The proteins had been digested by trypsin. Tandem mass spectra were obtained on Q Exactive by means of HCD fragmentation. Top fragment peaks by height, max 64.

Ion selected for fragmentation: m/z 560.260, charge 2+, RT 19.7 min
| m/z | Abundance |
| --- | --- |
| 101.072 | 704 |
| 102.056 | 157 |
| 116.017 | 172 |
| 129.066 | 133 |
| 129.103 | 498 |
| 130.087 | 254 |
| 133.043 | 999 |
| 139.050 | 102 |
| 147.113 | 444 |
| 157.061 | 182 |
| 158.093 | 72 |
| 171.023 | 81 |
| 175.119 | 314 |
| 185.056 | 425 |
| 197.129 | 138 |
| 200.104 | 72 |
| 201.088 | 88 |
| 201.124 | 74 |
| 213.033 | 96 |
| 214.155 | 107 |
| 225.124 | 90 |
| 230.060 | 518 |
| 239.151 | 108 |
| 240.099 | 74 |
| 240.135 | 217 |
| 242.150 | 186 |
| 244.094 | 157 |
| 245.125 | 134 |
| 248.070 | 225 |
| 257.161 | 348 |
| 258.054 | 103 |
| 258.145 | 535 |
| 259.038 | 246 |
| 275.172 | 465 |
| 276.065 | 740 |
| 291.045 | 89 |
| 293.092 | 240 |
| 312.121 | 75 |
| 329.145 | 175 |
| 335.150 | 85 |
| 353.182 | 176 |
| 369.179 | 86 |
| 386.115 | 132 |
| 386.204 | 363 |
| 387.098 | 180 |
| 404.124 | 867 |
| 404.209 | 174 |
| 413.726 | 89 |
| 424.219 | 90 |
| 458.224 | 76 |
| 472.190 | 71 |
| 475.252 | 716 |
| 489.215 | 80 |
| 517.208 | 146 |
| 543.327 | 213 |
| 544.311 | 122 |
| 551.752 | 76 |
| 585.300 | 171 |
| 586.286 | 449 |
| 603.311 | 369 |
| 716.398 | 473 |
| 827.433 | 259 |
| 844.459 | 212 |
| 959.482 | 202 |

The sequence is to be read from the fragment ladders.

The 2+ precursor at m/z 560.260 corresponds to a neutral mass of 1118.505 Da.

The y ions, taken from the C-terminus, build up from water plus a proton (19.018):
y1 147.113: +128.095 = K
y2 275.172: +128.059 = Q
y4 475.252: +200.080 = a gap consistent with A + E
y5 603.311: +128.059 = Q
y6 716.398: +113.087 = L/I
y7 844.459: +128.061 = Q
y8 959.482: +115.023 = D
The gap from the last y ion to the whole peptide (MH+) is 160.03, which corresponds to C(+57.02)

From the N-terminus, the b series, with one proton (1.007) as its origin:
b2 276.065: +275.058 = a gap consistent with C(+57.02) + D
b3 404.124: +128.059 = Q
b4 517.208: +113.084 = L/I

Partial sequence: C[+57.0215]DQLQ<200.080>QK. Each L may be isoleucine.

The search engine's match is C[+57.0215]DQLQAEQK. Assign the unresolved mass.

The gap of 200.080 is AE, calculated 200.080.
Its calculated mass is 1118.503 Da, and the precursor gives 1118.505.

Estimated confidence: confident, 99%
Fragment annotation:
133.043 → a(1)
404.124 → b(3)
276.065 → b(2)
475.252 → y(4)
101.072 → immonium Q
258.145 → y(2)-17
129.103 → y(1)-18
716.398 → y(6)
275.172 → y(2)
586.286 → y(5)-17
147.113 → y(1)
603.311 → y(5)
386.204 → y(3)-18
257.161 → y(2)-18
827.433 → y(7)-17
130.087 → y(1)-17
248.070 → a(2)
844.459 → y(7)
959.482 → y(8)
242.150 → int(QL)
387.098 → b(3)-17
329.145 → int(QAE)
585.300 → y(5)-18
244.094 → int(DQ)
102.056 → immonium E
517.208 → b(4)
386.115 → b(3)-18
214.155 → int(QL-28)
258.054 → b(2)-18
413.726 → y(7)-18^2+
201.088 → int(AE)
489.215 → a(4)
458.224 → y(4)-17
200.104 → int(QA)